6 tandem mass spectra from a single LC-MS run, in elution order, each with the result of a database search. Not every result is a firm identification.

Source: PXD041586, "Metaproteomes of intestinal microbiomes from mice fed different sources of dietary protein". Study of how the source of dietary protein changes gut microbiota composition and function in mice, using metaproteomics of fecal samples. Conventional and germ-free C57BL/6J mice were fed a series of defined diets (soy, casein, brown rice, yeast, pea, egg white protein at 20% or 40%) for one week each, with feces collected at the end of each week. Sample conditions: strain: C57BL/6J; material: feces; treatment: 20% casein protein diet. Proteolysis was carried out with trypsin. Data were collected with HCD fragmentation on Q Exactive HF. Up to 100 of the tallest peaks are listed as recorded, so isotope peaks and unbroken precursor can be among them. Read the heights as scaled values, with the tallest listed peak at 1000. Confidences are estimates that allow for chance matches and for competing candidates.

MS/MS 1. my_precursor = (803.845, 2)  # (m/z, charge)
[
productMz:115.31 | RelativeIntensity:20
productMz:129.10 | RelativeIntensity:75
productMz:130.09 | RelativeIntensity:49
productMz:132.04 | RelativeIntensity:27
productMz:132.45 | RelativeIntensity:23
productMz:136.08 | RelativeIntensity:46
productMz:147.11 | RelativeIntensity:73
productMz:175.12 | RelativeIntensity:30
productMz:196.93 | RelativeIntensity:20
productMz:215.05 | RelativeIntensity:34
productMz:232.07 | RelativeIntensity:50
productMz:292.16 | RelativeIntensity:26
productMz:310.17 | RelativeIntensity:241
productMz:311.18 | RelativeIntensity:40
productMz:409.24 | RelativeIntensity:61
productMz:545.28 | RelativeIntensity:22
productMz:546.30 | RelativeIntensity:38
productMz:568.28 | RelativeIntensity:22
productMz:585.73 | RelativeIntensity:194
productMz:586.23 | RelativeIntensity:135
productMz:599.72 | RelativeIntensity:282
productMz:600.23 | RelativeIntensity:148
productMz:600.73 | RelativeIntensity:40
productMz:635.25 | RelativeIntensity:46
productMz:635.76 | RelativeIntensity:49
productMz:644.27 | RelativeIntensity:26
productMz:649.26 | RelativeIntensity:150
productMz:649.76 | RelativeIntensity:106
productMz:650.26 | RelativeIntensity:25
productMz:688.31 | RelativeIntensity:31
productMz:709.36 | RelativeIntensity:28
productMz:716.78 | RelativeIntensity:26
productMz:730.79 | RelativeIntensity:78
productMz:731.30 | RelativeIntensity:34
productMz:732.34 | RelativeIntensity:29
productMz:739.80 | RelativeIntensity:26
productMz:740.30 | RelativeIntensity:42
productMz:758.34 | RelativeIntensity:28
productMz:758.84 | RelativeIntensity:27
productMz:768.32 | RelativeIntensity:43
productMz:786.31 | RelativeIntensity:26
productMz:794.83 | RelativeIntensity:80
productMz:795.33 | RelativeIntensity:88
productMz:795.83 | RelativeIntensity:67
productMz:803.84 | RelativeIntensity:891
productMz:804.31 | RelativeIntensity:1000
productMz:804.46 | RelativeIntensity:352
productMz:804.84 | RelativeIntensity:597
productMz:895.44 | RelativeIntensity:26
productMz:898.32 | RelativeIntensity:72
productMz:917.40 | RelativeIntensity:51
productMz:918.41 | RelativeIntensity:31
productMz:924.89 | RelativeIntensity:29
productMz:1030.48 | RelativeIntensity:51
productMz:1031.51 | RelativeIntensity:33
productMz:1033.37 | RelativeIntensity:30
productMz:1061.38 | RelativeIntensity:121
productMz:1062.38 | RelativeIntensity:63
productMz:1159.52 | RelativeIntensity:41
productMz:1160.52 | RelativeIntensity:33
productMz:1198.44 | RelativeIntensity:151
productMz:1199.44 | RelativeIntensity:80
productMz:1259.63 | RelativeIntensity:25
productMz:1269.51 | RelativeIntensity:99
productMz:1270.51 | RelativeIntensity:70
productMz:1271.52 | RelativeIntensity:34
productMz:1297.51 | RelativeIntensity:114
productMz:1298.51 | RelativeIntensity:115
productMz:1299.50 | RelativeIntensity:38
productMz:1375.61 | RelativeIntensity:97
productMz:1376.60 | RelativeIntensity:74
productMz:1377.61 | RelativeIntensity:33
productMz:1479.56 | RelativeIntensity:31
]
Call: AC[Carbamidomethyl]SEELGEYHVYK plus a sodium ion in place of a proton (+21.982 Da), site not determined
Confidence in the match: high, 90%
Annotated peaks: y1-H2O at 129.10 | y1-NH3 at 130.09 | Imm-Y at 136.08 | y1 at 147.11 | b2 at 232.07 | y2-H2O at 292.16 | y2 at 310.17 | y2 iso1 at 311.18 | y3 at 409.24 | y4 at 546.30 | b10++ at 599.72 | b10++ iso1 at 600.23 | b10++ iso2 at 600.73 | b11++ at 649.26 | b11++ iso1 at 649.76 | b11++ iso2 at 650.26 | y11++ at 688.31 | y5 at 709.36 | b12++ at 730.79 | y12++ at 768.32 | p-H2O++ at 794.83 | p-NH3++ at 795.33 | p-NH3++ iso1 at 795.83 | p++ at 803.84 | b8 at 898.32 | y7 at 917.40 | y7 iso1 at 918.41 | y8 at 1030.48 | b9 at 1061.38 | b9 iso1 at 1062.38 | y9 at 1159.52 | y9 iso1 at 1160.52 | b10 at 1198.44 | b10 iso1 at 1199.44 | a11 at 1269.51 | a11 iso1 at 1270.51 | a11 iso2 at 1271.52 | b11 at 1297.51 | b11 iso1 at 1298.51 | y11 at 1375.61 | y11 iso1 at 1376.60 | y11 iso2 at 1377.61

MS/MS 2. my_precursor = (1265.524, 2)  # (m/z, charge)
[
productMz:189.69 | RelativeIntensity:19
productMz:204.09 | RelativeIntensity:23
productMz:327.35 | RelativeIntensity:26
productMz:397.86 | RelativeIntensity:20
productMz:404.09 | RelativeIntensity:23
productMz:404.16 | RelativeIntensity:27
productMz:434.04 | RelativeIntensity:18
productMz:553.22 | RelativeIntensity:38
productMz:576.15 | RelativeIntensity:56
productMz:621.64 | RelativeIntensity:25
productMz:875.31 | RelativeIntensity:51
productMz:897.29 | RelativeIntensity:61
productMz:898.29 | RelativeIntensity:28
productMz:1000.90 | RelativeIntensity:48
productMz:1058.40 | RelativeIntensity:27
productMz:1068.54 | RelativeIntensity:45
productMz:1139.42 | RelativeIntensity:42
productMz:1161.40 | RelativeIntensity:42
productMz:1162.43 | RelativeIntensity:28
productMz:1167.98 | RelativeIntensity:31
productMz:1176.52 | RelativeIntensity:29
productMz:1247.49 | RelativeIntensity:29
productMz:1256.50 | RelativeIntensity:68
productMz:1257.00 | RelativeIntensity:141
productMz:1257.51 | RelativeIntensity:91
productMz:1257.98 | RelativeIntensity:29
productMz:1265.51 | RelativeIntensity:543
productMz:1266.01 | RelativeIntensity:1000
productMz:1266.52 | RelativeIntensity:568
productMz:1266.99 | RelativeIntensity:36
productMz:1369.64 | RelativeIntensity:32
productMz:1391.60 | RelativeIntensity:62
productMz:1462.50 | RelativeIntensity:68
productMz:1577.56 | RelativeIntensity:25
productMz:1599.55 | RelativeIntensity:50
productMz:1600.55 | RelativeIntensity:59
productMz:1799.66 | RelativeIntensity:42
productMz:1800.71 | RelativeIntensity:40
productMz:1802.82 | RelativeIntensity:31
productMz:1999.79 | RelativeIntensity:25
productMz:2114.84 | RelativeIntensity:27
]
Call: SGSAIDSISLHWDTYPSHC[Carbamidomethyl]NTC[Carbamidomethyl] + a sodium ion in place of a proton (+21.982 Da) (site open)
Confidence in the match: low, 40%
Annotated peaks: y7 at 875.31 | b11 at 1068.54 | y9 at 1139.42 | b21-NH3++ at 1167.98 | b21++ at 1176.52 | p-H2O++ at 1256.50 | p-NH3++ at 1257.00 | p-NH3++ iso1 at 1257.51 | p++ at 1265.51 | p++ iso1 at 1266.01 | p++ iso2 at 1266.52 | b13 at 1391.60 | y11 at 1462.50 | y12 at 1599.55 | y12 iso1 at 1600.55 | y14 at 1799.66 | y16 at 1999.79 | y17 at 2114.84

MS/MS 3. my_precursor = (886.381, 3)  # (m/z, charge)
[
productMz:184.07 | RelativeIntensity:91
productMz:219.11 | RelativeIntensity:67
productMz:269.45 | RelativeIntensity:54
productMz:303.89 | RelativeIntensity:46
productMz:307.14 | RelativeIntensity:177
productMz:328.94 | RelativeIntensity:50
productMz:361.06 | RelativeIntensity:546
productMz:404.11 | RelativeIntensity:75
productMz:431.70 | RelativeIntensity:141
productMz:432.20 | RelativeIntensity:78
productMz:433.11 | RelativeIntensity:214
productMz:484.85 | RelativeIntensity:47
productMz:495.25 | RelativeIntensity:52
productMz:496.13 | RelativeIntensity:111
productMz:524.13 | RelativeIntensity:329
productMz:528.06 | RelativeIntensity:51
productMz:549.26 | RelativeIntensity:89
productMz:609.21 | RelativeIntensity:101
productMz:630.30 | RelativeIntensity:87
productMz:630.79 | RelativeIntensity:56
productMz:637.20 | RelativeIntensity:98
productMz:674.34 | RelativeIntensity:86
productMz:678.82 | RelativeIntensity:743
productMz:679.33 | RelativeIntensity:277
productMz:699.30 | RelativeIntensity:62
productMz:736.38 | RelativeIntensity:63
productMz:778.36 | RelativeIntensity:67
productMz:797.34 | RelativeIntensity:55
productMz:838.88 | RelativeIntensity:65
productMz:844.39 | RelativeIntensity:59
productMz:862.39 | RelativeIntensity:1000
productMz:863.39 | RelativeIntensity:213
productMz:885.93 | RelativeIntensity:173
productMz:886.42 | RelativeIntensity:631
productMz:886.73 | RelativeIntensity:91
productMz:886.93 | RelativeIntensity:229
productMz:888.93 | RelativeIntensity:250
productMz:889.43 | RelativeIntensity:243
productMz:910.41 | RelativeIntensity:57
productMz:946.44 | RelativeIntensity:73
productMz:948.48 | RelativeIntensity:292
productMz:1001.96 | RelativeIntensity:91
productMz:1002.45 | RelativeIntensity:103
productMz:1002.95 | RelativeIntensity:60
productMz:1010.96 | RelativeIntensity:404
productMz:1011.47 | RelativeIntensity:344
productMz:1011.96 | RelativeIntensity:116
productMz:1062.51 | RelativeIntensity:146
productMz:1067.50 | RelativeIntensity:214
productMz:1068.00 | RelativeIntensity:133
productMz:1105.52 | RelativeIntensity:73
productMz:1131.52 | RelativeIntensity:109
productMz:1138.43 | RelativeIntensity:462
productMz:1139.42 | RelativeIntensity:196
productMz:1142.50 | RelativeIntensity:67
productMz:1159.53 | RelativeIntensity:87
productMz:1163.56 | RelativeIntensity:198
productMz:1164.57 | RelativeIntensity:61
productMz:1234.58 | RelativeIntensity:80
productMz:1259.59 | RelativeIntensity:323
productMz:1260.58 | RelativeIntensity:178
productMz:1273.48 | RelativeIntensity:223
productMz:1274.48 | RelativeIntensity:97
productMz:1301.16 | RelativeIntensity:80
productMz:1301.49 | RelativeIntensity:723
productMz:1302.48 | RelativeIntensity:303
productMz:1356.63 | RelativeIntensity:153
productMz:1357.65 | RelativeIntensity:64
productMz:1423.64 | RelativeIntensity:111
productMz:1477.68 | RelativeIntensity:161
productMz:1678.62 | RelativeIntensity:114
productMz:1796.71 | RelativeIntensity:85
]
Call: C[Pyro-carbamidomethyl]GC[Carbamidomethyl]YIEDTRYPPGGSVPTDEIC[Carbamidomethyl]K
Confidence in the match: moderate, 75%
Annotated peaks: y2 at 307.14 | b3 at 361.06 | y7++ at 431.70 | y7++ iso1 at 432.20 | PPGGSV internal at 495.25 | a4 at 496.13 | b4 at 524.13 | y4 at 549.26 | a5 at 609.21 | y12++ at 630.30 | y12++ iso1 at 630.79 | b5 at 637.20 | y13++ at 678.82 | y13++ iso1 at 679.33 | y7-H2O at 844.39 | y7 at 862.39 | y16++ at 888.93 | y16++ iso1 at 889.43 | y17++ at 946.44 | y18-H2O++ at 1001.96 | y18-NH3++ at 1002.45 | y18-NH3++ iso1 at 1002.95 | y18++ at 1010.96 | y18++ iso1 at 1011.47 | y18++ iso2 at 1011.96 | y19++ at 1067.50 | y19++ iso1 at 1068.00 | y10 at 1105.52 | b9 at 1138.43 | y12 at 1259.59 | b10 at 1301.49 | b10 iso1 at 1302.48 | y13 at 1356.63 | b15-H2O at 1678.62

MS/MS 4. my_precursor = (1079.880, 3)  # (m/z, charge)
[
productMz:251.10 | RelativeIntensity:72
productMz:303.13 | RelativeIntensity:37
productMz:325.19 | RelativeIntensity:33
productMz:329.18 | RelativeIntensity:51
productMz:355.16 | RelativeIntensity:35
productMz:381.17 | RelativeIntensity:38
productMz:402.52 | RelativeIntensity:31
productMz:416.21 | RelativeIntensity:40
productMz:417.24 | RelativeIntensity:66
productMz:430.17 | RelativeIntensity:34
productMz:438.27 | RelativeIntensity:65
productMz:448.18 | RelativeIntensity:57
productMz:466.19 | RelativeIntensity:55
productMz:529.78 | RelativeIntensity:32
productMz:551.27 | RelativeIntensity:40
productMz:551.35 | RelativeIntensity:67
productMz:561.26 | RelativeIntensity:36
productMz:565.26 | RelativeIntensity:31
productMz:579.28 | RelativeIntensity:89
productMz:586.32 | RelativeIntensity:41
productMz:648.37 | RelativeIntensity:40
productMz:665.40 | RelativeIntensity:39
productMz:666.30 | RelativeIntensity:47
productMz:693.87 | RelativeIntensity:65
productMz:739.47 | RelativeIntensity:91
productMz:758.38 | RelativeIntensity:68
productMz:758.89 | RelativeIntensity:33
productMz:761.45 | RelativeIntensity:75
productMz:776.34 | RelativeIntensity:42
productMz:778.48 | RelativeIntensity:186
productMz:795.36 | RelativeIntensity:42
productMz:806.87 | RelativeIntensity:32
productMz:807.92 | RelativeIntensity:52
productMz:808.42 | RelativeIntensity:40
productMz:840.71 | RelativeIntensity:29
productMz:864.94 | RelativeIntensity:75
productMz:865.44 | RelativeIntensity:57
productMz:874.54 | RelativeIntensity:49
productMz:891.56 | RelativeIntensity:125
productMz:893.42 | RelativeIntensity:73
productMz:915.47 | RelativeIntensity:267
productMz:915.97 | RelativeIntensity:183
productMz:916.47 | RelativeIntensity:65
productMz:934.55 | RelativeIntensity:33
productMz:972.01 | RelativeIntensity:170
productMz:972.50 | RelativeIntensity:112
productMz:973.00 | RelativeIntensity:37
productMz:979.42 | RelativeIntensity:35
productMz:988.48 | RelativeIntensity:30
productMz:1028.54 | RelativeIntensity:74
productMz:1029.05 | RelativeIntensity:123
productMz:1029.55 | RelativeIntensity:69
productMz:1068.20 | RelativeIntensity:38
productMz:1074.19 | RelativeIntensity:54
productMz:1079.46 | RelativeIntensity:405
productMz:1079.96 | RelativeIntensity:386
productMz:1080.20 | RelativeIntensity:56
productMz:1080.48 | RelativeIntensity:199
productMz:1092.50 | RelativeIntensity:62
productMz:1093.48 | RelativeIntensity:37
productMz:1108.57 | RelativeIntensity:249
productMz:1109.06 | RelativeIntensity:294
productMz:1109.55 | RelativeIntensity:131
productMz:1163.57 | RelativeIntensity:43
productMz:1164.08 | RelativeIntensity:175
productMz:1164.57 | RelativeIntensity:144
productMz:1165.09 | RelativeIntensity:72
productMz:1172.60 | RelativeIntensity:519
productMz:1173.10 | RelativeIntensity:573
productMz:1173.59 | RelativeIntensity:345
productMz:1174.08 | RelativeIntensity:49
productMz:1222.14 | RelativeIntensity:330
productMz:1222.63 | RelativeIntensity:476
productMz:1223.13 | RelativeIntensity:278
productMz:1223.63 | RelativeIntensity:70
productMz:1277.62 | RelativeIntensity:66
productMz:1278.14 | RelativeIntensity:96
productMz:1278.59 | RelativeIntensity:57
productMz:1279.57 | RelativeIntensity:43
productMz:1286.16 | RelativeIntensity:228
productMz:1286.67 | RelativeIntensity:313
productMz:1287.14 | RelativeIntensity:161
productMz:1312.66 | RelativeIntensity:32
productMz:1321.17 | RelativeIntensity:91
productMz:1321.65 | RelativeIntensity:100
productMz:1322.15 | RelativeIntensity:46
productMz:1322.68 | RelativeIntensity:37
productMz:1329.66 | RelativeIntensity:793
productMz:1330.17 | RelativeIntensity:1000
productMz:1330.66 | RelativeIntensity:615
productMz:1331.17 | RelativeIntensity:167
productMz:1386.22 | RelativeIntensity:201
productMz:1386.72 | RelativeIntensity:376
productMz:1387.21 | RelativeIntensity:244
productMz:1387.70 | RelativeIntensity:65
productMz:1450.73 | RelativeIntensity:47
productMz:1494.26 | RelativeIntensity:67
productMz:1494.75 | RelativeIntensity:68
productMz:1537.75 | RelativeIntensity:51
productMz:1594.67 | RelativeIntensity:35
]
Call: YSSQLSQVQC[Carbamidomethyl]LITNVESQLGEIRADLER picked at isotope +1
Confidence in the match: very high, 99%
Annotated peaks: b2 at 251.10 | SSQ internal at 303.13 | SQL internal at 329.18 | SSQL internal at 416.21 | y3 at 417.24 | b4-H2O at 448.18 | b4 at 466.19 | y9++ at 529.78 | b5-H2O at 561.26 | b5 at 579.28 | y10++ at 586.32 | b6 at 666.30 | y12++ at 693.87 | y13++ at 758.38 | b7-H2O at 776.34 | y14++ at 807.92 | y14++ iso1 at 808.42 | y15++ at 864.94 | a8 at 865.44 | b8 at 893.42 | y16++ at 915.47 | y16++ iso1 at 915.97 | y16++ iso2 at 916.47 | y17++ at 972.01 | y18++ at 1028.54 | y19++ at 1108.57 | y20-H2O++ at 1163.57 | y20-NH3++ at 1164.08 | y20++ at 1172.60 | y20++ iso1 at 1173.10 | y20++ iso2 at 1173.59 | y21++ at 1222.14 | y21++ iso1 at 1222.63 | y21++ iso2 at 1223.13 | y21++ iso3 at 1223.63 | y22-NH3++ at 1277.62 | y22++ at 1286.16 | y22++ iso1 at 1286.67 | y23-NH3++ at 1321.17 | y23++ at 1329.66 | y23++ iso1 at 1330.17 | y23++ iso2 at 1330.66 | y23++ iso3 at 1331.17 | y24++ at 1386.22 | y12 at 1386.72

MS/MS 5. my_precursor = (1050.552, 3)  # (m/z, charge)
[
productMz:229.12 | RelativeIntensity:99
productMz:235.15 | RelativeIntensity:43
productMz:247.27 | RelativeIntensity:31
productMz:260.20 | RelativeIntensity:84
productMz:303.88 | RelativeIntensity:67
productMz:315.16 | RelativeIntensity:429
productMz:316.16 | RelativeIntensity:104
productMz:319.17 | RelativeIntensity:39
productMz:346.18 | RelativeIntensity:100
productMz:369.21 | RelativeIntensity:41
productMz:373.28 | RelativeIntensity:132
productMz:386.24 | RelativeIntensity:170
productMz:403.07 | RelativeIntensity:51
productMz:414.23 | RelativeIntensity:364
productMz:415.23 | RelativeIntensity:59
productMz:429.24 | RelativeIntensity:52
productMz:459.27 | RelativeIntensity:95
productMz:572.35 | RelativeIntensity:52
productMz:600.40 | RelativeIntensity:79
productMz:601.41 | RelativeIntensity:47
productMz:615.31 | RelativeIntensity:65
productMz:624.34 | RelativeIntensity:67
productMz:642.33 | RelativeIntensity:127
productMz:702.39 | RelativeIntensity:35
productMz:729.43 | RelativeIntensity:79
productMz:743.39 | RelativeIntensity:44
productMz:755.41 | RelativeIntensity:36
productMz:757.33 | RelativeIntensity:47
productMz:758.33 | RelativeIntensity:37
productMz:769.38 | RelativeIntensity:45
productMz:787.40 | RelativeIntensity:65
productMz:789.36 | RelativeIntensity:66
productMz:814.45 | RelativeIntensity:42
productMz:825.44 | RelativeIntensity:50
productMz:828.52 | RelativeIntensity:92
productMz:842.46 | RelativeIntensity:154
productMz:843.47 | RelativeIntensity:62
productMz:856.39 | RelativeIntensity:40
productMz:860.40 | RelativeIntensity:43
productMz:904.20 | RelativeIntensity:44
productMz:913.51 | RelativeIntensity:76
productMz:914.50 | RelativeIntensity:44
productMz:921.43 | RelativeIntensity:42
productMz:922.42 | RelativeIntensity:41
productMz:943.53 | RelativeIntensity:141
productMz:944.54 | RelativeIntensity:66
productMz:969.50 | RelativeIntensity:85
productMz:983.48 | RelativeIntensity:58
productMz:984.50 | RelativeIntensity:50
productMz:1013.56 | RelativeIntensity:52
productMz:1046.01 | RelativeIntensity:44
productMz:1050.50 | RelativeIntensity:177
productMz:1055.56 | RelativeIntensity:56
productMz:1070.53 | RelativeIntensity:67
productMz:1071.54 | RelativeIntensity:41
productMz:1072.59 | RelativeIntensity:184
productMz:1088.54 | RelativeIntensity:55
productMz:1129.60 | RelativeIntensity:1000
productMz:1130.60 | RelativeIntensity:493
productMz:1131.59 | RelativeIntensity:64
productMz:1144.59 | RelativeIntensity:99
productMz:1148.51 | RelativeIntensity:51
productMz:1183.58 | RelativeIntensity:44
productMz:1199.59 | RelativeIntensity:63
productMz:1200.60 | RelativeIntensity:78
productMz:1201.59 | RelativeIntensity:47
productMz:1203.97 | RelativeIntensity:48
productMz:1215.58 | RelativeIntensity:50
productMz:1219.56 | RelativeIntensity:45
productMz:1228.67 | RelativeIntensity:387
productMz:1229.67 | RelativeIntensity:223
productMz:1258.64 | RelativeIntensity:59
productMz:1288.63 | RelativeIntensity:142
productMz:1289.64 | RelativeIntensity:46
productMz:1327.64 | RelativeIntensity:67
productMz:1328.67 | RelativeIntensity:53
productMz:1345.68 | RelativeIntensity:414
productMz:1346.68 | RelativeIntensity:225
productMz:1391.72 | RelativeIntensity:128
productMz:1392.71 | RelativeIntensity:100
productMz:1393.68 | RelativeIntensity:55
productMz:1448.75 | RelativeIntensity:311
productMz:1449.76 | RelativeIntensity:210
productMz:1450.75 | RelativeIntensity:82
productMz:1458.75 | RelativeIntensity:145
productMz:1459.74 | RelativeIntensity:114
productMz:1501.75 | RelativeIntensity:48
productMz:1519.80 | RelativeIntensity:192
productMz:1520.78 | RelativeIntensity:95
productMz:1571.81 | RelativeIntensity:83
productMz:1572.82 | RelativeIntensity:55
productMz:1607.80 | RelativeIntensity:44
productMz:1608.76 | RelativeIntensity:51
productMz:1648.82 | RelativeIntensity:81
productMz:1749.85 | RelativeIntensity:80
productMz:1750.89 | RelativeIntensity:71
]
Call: KADVFNMQAESLNISRDVSGEGVQQALLK picked at isotope +2
Confidence in the match: very low, 35%
Annotated peaks: y2 at 260.20 | b3 at 315.16 | b3 iso1 at 316.16 | y3 at 373.28 | a4 at 386.24 | b4 at 414.23 | b4 iso1 at 415.23 | b7-NH3 at 789.36 | y11 at 1129.60 | y11 iso1 at 1130.60 | b23-H2O++ at 1215.58 | y12 at 1228.67 | y12 iso1 at 1229.67 | b24++ at 1288.63 | y28-NH3++ at 1501.75 | b15 at 1648.82

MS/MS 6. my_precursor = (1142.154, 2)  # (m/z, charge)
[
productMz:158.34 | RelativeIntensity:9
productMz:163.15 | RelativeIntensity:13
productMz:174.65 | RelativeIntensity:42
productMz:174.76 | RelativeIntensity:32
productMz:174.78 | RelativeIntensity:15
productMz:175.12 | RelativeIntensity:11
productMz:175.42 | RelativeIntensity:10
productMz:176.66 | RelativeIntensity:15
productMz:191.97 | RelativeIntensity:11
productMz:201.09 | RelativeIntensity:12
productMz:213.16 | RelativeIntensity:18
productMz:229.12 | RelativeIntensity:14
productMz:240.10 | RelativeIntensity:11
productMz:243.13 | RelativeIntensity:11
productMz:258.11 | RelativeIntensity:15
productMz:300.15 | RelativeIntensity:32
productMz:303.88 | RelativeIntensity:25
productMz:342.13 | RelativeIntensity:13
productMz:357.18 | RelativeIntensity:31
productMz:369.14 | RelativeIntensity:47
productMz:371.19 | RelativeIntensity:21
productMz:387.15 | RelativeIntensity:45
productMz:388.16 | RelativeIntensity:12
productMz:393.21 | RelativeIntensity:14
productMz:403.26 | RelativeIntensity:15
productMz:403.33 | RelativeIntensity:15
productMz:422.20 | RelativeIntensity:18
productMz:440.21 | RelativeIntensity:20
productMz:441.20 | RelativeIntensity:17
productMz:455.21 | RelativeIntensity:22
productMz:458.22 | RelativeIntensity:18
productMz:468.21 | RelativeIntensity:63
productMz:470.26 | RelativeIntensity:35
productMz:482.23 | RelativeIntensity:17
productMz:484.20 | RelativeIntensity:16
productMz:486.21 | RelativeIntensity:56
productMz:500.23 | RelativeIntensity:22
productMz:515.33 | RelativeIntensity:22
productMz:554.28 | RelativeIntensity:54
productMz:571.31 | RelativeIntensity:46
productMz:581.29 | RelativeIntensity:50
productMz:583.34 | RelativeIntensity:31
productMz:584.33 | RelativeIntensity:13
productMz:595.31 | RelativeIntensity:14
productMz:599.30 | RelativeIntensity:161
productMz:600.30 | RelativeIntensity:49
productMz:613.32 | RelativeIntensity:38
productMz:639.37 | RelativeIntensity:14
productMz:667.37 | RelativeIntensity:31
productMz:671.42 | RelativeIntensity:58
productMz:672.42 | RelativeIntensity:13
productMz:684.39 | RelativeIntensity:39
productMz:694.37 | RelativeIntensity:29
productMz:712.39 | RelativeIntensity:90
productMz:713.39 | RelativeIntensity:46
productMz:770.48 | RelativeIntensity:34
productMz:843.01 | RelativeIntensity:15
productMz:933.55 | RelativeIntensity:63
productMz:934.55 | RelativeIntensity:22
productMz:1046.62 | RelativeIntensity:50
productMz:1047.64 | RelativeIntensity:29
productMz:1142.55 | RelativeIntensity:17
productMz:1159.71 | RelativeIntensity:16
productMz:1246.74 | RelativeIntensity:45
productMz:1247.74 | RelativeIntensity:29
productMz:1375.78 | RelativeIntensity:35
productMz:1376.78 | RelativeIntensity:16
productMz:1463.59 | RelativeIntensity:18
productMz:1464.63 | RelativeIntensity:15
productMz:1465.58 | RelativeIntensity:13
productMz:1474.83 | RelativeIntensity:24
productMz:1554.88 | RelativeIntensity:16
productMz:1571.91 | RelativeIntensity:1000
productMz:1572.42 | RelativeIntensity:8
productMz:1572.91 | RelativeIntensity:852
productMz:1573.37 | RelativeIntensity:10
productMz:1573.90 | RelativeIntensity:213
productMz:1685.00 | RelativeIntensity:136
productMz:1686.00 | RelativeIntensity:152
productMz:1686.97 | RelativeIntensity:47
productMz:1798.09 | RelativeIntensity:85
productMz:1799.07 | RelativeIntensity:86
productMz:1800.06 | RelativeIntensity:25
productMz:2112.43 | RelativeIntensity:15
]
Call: EGAEVLLPVESILYVGVLLNR
Confidence in the match: very high, 99%
Annotated peaks: y1 at 175.12 | AE internal at 201.09 | VL internal at 213.16 | EV internal at 229.12 | b3-H2O at 240.10 | b3 at 258.11 | AEV internal at 300.15 | GAEV internal at 357.18 | b4-H2O at 369.14 | b4 at 387.15 | b4 iso1 at 388.16 | a5 at 458.22 | b5-H2O at 468.21 | b5 at 486.21 | y4 at 515.33 | a6 at 571.31 | b6-H2O at 581.29 | b6 at 599.30 | b6 iso1 at 600.30 | PVESIL internal at 639.37 | y6 at 671.42 | y6 iso1 at 672.42 | b7-H2O at 694.37 | b7 at 712.39 | b7 iso1 at 713.39 | y7 at 770.48 | y15++ at 843.01 | y8 at 933.55 | y8 iso1 at 934.55 | y9 at 1046.62 | y10 at 1159.71 | y11 at 1246.74 | y11 iso1 at 1247.74 | y12 at 1375.78 | y12 iso1 at 1376.78 | y13 at 1474.83 | y14-NH3 at 1554.88 | y14 at 1571.91 | y14 iso1 at 1572.91 | y14 iso2 at 1573.90 | y15 at 1685.00 | y15 iso1 at 1686.00 | y16 at 1798.09